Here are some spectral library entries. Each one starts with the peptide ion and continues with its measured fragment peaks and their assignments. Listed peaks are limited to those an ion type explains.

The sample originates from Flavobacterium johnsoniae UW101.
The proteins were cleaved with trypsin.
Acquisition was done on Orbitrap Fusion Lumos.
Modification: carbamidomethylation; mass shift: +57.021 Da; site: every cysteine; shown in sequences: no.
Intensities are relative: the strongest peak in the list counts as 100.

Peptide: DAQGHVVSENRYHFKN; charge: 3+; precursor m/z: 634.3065
* 159.076[89%] a2
* 187.071[51%] b2
* 261.156[59%] y2
* 294.156[46%] int. GHV
* 481.216[29%] a5
* 509.211[55%] b5
* 597.289[19%] b11(2+)
* 597.788[20%] y9(2+)
* 608.281[39%] b6
* 628.635[39%] prec-17(3+)
* 628.967[65%] prec-17(3+) iso1
* 647.319[42%] y10(2+)
* 696.856[29%] y11(2+)
* 707.347[31%] b7
* 747.349[100%] b13(2+)
* 765.385[36%] y12(2+)
* 793.896[62%] y13(2+)
* 794.394[69%] y13(2+) iso1
* 812.374[19%] b14-17(2+)
* 1194.567[36%] y9
* 1293.635[31%] y10
ID confidence: confident, 99%

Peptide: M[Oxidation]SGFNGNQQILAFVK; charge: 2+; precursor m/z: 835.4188
* 147.112[44%] y1
* 207.079[51%] a2
* 235.074[100%] b2
* 246.181[83%] y2
* 292.095[33%] b3
* 393.249[74%] y3
* 464.286[80%] y4
* 577.369[85%] y5
* 690.453[43%] y6
* 946.564[30%] y8
* 1117.636[48%] y10
ID confidence: confident, 99%